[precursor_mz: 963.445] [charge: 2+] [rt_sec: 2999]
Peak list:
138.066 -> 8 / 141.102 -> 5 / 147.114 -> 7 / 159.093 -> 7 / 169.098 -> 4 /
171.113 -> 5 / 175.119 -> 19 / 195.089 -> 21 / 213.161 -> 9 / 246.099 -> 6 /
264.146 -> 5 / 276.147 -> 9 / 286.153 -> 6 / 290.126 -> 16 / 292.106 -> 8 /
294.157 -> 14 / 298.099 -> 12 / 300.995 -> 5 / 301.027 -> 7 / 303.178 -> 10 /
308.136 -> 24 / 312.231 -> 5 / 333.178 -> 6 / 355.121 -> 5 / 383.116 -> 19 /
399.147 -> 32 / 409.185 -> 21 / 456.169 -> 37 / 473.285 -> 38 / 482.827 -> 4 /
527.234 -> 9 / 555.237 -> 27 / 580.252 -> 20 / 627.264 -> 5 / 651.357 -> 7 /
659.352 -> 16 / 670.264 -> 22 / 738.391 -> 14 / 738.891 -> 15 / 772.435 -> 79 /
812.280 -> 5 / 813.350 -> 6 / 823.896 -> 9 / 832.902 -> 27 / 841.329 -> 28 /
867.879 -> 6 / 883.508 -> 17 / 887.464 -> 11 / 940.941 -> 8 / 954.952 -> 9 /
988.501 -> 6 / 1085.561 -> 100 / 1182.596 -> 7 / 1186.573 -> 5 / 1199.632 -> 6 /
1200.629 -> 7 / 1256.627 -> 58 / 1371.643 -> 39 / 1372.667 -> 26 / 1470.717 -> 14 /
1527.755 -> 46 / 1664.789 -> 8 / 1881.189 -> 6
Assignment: TC[Carbamidomethyl]HGVDGNPTDLGEGLGAR
P(correct): 99%
Mods: carbamidomethylation on C2
Chemical formula: C77H124N26O30S
Calculated mass: 1924.8697 Da
Measured neutral mass: 1924.875 Da
Fragment ions:
  171.113 internal LG
  175.119 y_1
  195.089 internal HG
  286.153 y_3-NH3
  294.157 internal HGV
  298.099 internal C[Carbamidomethyl]H
  303.178 y_3
  355.121 internal C[Carbamidomethyl]HG
  399.147 b_3
  409.185 internal HGVD
  456.169 b_4
  473.285 y_5
  555.237 b_5
  659.352 y_7
  670.264 b_6
  772.435 y_8
  823.896 y_17-H2O++
  832.902 y_17++
  841.329 b_8
  867.879 b_18-NH3++
  887.464 y_9
  988.501 y_10
  1085.561 y_11
  1256.627 y_13
  1371.643 y_14
  1470.717 y_15
  1527.755 y_16
  1664.789 y_17

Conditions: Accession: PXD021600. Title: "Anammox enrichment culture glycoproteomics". Species in the dataset: Candidatus Kuenenia stuttgartensis and Candidatus Brocadia sapporoensis. Sample conditions: material: enrichment culture biomass. The protease here was trypsin. Fragmentation: HCD; instrument: Q Exactive.